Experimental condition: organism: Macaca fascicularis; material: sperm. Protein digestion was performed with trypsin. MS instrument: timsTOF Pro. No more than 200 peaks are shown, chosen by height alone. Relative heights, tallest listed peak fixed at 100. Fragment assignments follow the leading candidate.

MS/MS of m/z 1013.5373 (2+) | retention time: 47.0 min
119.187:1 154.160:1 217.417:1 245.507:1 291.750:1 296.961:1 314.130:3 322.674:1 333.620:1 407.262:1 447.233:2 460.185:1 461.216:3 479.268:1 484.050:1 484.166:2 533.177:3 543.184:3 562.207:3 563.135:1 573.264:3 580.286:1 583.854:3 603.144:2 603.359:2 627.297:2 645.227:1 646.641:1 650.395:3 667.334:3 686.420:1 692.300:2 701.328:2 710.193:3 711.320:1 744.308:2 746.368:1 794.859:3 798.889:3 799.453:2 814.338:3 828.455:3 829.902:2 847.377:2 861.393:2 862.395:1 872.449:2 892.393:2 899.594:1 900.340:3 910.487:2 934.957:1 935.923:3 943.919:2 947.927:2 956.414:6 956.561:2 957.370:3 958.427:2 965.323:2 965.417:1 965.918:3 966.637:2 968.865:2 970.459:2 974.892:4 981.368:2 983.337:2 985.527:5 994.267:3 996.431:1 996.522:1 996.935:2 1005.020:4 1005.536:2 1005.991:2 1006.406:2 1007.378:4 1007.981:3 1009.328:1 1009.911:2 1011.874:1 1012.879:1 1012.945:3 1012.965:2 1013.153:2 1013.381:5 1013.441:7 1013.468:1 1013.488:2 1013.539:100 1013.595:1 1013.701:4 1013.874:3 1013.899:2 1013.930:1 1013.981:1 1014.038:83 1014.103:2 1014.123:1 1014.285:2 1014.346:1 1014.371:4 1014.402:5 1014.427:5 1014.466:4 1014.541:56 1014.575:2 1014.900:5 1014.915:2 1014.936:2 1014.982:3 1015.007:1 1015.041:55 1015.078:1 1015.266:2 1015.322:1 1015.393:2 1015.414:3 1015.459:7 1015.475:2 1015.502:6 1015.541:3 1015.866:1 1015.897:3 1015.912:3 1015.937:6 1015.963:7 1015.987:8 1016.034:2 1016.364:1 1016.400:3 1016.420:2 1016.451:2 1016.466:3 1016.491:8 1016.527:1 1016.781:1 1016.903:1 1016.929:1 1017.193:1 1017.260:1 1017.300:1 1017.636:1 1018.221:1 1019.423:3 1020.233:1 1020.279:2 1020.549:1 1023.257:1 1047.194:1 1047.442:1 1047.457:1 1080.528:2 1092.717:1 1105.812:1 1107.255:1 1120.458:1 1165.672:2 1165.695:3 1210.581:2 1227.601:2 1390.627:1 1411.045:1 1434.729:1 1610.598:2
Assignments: 799.453 y8 | 1165.695 y11 | 447.233 b3 | 746.368 b6 | 861.393 b7 | 958.427 b8 | 1227.601 b10 | 1210.581 b10-17 | 1005.020 precursor-17^2 | 1013.539 precursor^2 | 862.395 b7 isotope
Assignment: LFWGNQDPIRPVSQGALK, very likely
Modified residues: none | Molecular formula: C93H144N26O25 | Monoisotopic mass: 2025.0796 Da | Explained intensity: 19% | Bonds covered: 5 of 17 | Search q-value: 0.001 | Neutral mass: 2025.060 Da